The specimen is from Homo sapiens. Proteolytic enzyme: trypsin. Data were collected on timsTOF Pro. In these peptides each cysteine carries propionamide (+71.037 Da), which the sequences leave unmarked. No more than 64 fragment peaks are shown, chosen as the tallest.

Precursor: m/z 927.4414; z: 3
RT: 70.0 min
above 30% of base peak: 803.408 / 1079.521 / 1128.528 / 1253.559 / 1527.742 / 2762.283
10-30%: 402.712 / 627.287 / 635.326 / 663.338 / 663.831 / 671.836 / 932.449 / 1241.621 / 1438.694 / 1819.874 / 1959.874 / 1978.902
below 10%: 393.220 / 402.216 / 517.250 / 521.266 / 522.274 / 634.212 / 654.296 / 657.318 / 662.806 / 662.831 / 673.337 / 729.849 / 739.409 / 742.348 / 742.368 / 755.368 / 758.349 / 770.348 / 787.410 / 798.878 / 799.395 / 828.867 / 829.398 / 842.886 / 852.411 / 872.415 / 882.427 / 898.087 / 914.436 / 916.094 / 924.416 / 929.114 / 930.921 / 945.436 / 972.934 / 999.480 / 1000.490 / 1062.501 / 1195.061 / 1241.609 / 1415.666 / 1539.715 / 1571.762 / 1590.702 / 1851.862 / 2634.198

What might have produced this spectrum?
AYHEQLSVAEITNACFEPANQM[Oxidation]VK (secure, 99%)

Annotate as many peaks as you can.
393.220 y3
521.266 y4
635.326 y5
803.408 y7
932.449 y8
1079.521 y9
1253.559 y10
627.287 y10++
662.806 y11++
1539.715 y13
770.348 y13++
742.348 b6
829.398 b7
999.480 b9
1128.528 b10
1241.621 b11
671.836 b12++
1527.742 b14
2634.198 b23
739.409 y7-CH4SO
914.436 y8-H2O
1062.501 y9-NH3
654.296 y11-NH3++
662.831 b12-H2O++
1438.694 b13-H2O
755.368 b14-H2O++
842.886 b15-NH3++
1959.874 b17-H2O

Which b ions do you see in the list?
b6, b7, b9, b10, b11, b12, b14 and b23.

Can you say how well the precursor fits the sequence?
With a calculated m/z of 927.4388, the error comes to +2.8 ppm.

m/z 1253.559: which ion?
m/z 1253.559 = y10; the last 10 residues (CFEPANQMVK), charge 1+.

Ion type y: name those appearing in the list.
y3, y4, y5, y7, y8, y9, y10, y11 and y13.